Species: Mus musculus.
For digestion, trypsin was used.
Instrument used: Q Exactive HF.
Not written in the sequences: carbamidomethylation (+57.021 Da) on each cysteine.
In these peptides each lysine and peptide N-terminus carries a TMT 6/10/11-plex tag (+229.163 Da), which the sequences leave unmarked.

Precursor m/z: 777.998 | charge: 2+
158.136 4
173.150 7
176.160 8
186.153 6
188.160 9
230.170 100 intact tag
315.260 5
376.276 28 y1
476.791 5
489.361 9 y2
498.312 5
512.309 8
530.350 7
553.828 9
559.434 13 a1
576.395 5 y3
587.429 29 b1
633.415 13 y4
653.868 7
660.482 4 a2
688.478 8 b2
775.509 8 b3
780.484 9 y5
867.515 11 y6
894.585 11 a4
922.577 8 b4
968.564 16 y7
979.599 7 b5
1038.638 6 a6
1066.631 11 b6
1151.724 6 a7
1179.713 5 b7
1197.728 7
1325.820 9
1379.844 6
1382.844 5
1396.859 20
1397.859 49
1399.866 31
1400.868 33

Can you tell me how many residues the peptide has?
Its length is 8 residues.

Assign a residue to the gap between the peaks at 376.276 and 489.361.
The gap equals 113.085 and corresponds to leucine or isoleucine (L/I), which has a residue mass of 113.084.

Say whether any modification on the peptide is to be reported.
No, none.

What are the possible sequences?
  KTSFGSLK (confidence 0.99)

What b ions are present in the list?
b1, b2, b3, b4, b5, b6 and b7.

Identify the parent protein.
NADH dehydrogenase [ubiquinone] flavoprotein 1, mitochondrial (Ndufv1, Q91YT0), residues 29 to 36.